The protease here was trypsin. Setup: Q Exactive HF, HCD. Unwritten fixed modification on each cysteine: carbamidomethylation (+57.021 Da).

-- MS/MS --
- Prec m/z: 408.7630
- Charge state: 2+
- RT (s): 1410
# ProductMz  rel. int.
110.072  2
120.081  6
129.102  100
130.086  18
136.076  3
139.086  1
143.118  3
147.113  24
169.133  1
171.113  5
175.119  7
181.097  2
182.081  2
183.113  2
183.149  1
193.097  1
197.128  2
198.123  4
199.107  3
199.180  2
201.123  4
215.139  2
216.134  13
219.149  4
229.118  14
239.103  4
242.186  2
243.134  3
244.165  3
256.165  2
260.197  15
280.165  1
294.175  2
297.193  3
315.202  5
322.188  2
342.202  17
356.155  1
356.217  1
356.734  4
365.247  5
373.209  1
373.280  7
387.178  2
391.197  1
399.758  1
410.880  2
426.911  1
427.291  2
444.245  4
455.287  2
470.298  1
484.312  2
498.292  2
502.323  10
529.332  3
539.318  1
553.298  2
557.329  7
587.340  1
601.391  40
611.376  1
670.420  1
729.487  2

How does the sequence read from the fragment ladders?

With a charge of 2+, the precursor at m/z 408.7630 amounts to 815.511 Da as a neutral molecule.

y ladder, starting at 19.018 for water plus a proton, read from the C-terminus:
y1 147.113: +128.095 = K
y2 260.197: +113.084 = L/I
y3 373.280: +113.083 = L/I
y4 502.323: +129.043 = E
y5 601.391: +99.068 = V
y6 729.487: +128.096 = K
Going from the last y ion to the whole peptide (MH+): 87.03 = S

Stepping through the b ions from the N-terminus, beginning from a proton (1.007):
b2 216.134: +215.127 = a gap that may be K + S (this step gives no order)
b3 315.202: +99.068 = V
b4 444.245: +129.043 = E
b5 557.329: +113.084 = L/I
(MH+ - H2O) less the final b ion: 241.18 = a gap that may be K + L/I (this step gives no order)

The spectrum matches SKVEIIK, whose calculated mass is 815.512 Da. Caveat: nothing in these steps tells L from I.

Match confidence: high
Identified fragments: 129.102 [y1-H2O]; 601.391 [y5]; 147.113 [y1]; 130.086 [y1-NH3]; 342.202 [internal VEI]; 260.197 [y2]; 229.118 [internal VE]; 216.134 [b2]; 502.323 [y4]; 557.329 [b5]; 373.280 [y3]; 315.202 [b3]; 365.247 [y6(2+)]; 201.123 [internal VE-CO]; 356.734 [y6-NH3(2+)]; 444.245 [b4]; 198.123 [b2-H2O]; 199.107 [b2-NH3]; 529.332 [a5]; 243.134 [internal EI]; 297.193 [b3-H2O]; 484.312 [y4-H2O]; 215.139 [internal EI-CO]; 242.186 [y2-H2O]; 455.287 [internal VEII]; 729.487 [y6]; 539.318 [b5-H2O]; 399.758 [precursor-H2O(2+)]; 356.217 [internal EII]; 470.298 [internal KVEI]